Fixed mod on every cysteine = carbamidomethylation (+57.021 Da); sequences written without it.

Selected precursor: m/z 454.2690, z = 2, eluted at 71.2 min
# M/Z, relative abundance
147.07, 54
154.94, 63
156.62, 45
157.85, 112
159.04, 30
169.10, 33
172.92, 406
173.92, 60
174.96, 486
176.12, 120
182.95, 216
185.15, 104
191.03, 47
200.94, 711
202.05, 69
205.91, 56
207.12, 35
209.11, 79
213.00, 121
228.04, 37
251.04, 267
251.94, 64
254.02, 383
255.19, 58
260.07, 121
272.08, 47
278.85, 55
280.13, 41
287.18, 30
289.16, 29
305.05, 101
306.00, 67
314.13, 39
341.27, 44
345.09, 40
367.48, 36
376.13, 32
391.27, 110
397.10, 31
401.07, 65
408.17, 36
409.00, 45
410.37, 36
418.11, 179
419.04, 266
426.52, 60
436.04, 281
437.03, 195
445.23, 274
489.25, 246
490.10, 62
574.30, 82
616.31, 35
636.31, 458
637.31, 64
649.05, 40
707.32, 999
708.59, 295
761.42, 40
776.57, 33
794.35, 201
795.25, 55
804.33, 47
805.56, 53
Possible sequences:
- LSAFTQLK [very strong, 99%]
Chemical formula: C42H70N10O12
Calculated mass: 906.5175 Da
Backbone bonds with an ion: 6 of 7
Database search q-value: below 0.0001
Protein: Isopentenyl-diphosphate Delta-isomerase (idi, Q46822)
Position in protein: 175-182
Species: Escherichia coli
Residues the ladder does not order: T5-Q6
Peak assignments: y1 at 147.07; a2 at 172.92; b2-H2O at 182.95; b2 at 200.94; b3-H2O at 254.02; y2 at 260.07; b3 at 272.08; b4-H2O at 401.07; b4 at 419.04; parent-H2O++ at 445.23; y4 at 489.25; y4 iso1 at 490.10; y5 at 636.31; y5 iso1 at 637.31; y6 at 707.32; b7 at 761.42; y7 at 794.35; y7 iso1 at 795.25

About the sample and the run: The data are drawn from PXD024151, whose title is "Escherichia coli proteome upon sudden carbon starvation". Sample origin: Escherichia coli. Experimental condition: material: cells. Protein digestion was performed with trypsin. The instrument was LTQ Orbitrap Elite, and the fragmentation method was CID. The fragment scans are low resolution (about ±0.5 m/z).